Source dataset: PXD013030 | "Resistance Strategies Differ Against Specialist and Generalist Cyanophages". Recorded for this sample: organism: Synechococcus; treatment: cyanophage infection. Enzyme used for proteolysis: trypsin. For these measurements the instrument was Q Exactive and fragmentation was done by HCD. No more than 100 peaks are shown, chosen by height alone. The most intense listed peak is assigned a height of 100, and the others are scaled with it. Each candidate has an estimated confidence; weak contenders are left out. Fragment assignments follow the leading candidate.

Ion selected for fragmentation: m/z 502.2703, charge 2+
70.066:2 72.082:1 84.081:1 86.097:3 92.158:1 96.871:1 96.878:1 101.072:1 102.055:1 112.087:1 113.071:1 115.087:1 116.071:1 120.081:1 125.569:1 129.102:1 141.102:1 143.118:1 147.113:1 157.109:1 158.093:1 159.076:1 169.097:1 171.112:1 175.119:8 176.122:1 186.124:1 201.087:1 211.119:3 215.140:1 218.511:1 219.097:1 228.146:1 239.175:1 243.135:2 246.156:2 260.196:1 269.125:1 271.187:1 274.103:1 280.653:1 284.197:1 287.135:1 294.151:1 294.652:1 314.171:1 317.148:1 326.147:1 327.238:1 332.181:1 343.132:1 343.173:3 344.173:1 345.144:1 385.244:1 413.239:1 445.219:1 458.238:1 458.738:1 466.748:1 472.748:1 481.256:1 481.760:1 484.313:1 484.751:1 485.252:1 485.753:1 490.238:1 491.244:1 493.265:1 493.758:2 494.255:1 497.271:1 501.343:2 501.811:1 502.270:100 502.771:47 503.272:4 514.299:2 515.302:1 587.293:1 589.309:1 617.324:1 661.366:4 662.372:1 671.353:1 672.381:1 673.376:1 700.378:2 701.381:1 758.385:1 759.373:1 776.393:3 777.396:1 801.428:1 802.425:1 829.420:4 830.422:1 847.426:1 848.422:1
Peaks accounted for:
| m/z | ion |
|---|---|
| 175.119 | y(1) +R |
| 514.299 | y(4) +PLE |
| 661.366 | y(5) +F |
| 776.393 | y(6) +D |
| 466.748 | y(7)++ +R |
| 228.146 | b(2) +AR |
| 343.173 | b(3) +D |
| 490.238 | b(4) +F |
| 587.293 | b(5) +P |
| 294.151 | b(5)++ |
| 700.378 | b(6) +L |
| 829.420 | b(7) +E |
| 157.109 | y(1)-H2O |
| 158.093 | y(1)-NH3 |
| 287.135 | y(2)-NH3 |
| 497.271 | y(4)-NH3 |
| 758.385 | y(6)-H2O |
| 759.373 | y(6)-NH3 |
| 458.238 | y(7)-NH3++ |
| 211.119 | b(2)-NH3 |
| 326.147 | b(3)-NH3 |
| 672.381 | a(6) |
| 801.428 | a(7) |
| 493.265 | precursor-H2O++ |
| 493.758 | precursor-NH3++ |
| 502.270 | precursor++ |
| 215.140 | int LE-CO |
| 243.135 | int LE |
| 70.066 | P immonium |
| 86.097 | L/I immonium |
| 102.055 | E immonium |
| 112.087 | R-NH3 immonium |
| 120.081 | F immonium |
| 176.122 | y(1) iso1 |
| 294.652 | b(5)++ iso1 |
| 344.173 | b(3) iso1 |
| 458.738 | y(7)-NH3++ iso1 |
| 491.244 | b(4) iso1 |
| 494.255 | precursor-NH3++ iso1 |
| 502.771 | precursor++ iso1 |
| 503.272 | precursor++ iso2 |
| 515.302 | y(4) iso1 |
| 662.372 | y(5) iso1 |
| 701.381 | b(6) iso1 |
| 777.396 | y(6) iso1 |
| 802.425 | a(7) iso1 |
| 830.422 | b(7) iso1 |
Interpretation: ARDFPLER
Chance of being right: 99%
Modifications: none; Theoretical neutral mass: 1002.5247 Da; Explained intensity: 90%; Bonds covered: 7 of 7; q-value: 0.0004; Neutral mass: 1002.526 Da